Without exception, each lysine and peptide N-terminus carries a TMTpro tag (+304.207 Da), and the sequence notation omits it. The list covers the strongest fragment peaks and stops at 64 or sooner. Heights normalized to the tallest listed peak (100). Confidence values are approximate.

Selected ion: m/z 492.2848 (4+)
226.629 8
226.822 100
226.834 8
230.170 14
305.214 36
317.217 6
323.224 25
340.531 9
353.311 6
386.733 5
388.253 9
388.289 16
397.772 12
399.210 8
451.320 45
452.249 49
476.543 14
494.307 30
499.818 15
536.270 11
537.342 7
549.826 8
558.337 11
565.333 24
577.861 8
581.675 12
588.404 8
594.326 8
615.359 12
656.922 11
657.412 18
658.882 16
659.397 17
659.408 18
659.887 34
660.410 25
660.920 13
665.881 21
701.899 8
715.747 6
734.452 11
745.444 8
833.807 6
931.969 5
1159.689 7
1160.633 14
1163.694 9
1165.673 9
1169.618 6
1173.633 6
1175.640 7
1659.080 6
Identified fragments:
ion	m/z
y1 +K	451.320
y3 +PW	734.452
y5^2 +PR	494.307
y6^2 +Q	558.337
y7^2 +N	615.359
y8^2 +T	665.881
b1 +M(+15.99)	452.249
b2 +I	565.333
y6-NH3^2	549.826
a2	537.342
tag ion	305.214
Proposed sequence: M(+15.99)IATNQPRPWK (confidence 99%)
Bond coverage: 8 of 10
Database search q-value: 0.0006
Taxon: Bdellovibrio bacteriovorus

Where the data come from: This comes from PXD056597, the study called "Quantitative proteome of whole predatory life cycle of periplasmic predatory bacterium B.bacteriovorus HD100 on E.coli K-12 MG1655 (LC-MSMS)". Species sampled: Bdellovibrio bacteriovorus HD100. The protease here was trypsin. The data come from Orbitrap Fusion Lumos.